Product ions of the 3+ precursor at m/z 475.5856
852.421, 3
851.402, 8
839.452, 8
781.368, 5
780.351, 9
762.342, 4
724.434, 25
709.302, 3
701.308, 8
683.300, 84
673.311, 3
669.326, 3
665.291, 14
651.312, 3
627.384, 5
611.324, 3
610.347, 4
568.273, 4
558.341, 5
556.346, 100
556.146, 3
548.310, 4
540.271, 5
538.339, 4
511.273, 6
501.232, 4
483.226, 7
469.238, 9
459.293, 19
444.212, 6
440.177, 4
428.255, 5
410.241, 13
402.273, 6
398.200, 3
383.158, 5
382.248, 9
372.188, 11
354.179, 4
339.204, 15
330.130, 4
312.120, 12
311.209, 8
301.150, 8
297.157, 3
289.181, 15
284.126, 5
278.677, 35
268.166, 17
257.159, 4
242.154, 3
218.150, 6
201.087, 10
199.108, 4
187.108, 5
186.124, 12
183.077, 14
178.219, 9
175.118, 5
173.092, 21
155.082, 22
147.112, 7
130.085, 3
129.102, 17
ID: EAEAGKDPAPGLAAK, 99%
Modified residues: none; Chemical formula: C61H101N17O22; Monoisotopic mass: 1423.7307 Da; Bonds covered: 11 of 14; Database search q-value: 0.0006; Protein: Uncharacterized protein (I4F81_000294, A0ACC3BIS3); Neutral mass: 1423.735 Da; Order taken from the database: E1-A2, A4-K6
Interpreted peaks: 129.102 y1-H2O, 130.085 y1-NH3, 147.112 y1, 155.082 internal PG, 173.092 a2, 183.077 b2-H2O, 186.124 internal GK, 201.087 b2, 218.150 y2, 257.159 internal AGK, 268.166 internal PGL, 278.677 y6++, 284.126 internal DPA, 289.181 y3, 301.150 internal GKD, 312.120 b3-H2O, 330.130 b3, 339.204 internal APGL, 372.188 internal AGKD, 383.158 b4-H2O, 402.273 y4, 410.241 internal PGLAA, 440.177 b5-H2O, 459.293 y5, 548.310 y12++, 556.346 y6, 568.273 b6-H2O, 610.347 y7-NH3, 627.384 y7, 673.311 a7, 683.300 b7-H2O, 701.308 b7, 724.434 y8, 780.351 b8-H2O, 839.452 y9, 851.402 b9-H2O

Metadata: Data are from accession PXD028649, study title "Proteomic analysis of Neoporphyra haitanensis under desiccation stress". The material is from Pyropia haitanensis. The sample: material: thalli; treatment: hydrated (control). Protein digestion was performed with trypsin. The spectra come from Orbitrap Fusion Lumos, and fragmentation was by HCD.